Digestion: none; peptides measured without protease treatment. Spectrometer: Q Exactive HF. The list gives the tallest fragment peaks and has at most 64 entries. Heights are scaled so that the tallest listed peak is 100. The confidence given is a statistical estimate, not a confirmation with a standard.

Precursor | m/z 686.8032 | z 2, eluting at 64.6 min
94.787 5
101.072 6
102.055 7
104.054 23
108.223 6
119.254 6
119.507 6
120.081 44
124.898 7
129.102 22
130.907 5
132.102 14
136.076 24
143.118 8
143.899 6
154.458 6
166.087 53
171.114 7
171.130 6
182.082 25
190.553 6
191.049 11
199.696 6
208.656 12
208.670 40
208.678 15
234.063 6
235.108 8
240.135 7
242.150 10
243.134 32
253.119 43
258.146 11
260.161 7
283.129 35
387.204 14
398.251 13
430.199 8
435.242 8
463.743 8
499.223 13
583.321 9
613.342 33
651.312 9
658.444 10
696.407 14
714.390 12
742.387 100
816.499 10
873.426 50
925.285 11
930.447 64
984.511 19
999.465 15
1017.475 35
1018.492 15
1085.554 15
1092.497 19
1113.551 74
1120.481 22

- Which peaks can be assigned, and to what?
  101.072 [Imm-Q], 102.055 [Imm-E], 104.054 [Imm-M], 120.081 [Imm-F], 166.087 [y(1)], 191.049 [internal-SC], 235.108 [y(2)-H2O], 242.150 [internal-QI], 253.119 [y(2)], 398.251 [b(3)], 613.342 [b(5)], 714.390 [a(6)], 742.387 [b(6)], 873.426 [b(7)], 930.447 [b(8)], 999.465 [b(9)-H2O], 1017.475 [b(9)], 1092.497 [a(10)], 1120.481 [b(10)]

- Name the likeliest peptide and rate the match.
  RQISQEMGSCSF [very strong]

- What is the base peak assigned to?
  The peak at m/z 742.387 is b(6): the first 6 residues (RQISQE), charge 1+.